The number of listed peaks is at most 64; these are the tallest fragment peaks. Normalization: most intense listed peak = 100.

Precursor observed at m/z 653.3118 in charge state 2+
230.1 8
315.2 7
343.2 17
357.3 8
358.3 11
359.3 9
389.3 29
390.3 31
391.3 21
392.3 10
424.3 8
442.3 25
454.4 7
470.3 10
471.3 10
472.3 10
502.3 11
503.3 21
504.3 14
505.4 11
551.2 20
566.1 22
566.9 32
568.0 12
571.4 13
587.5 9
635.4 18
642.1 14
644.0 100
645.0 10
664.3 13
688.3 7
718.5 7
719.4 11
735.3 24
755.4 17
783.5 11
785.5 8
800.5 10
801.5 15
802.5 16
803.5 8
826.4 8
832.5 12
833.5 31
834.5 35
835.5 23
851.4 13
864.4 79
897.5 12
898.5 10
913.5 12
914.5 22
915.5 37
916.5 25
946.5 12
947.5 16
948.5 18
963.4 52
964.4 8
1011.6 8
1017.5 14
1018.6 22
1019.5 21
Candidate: DGGLVEALDDSSK, probability 0.99
Mods: none
Molecular formula: C53H88N14O24
Precursor mass error: -0.4 ppm
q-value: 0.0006
Precursor neutral mass: 1304.609 Da
Residues whose order the peaks leave open: D1-G3, D9-K13
Ions assigned:
m/z 551.2: y5+
m/z 664.3: y6+
m/z 735.3: y7+
m/z 864.4: y8+
m/z 963.4: y9+
m/z 230.1: b3+
m/z 343.2: b4+
m/z 442.3: b5+
m/z 571.4: b6+
m/z 755.4: b8+
m/z 424.3: b5-H2O+
m/z 315.2: a4+
m/z 644.0: prec-H2O++
m/z 964.4: y9+ M+1

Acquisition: The material is from Magallana gigas. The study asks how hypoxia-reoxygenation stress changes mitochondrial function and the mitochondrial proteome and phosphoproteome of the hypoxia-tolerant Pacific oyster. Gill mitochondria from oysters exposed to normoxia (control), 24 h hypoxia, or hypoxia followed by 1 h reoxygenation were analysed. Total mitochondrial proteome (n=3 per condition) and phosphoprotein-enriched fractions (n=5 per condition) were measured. Sample conditions: material: gill mitochondria; extract: phosphoprotein-enriched mitochondrial proteins. The peptides result from digestion with trypsin. The fragment scans are low resolution (about ±0.5 m/z).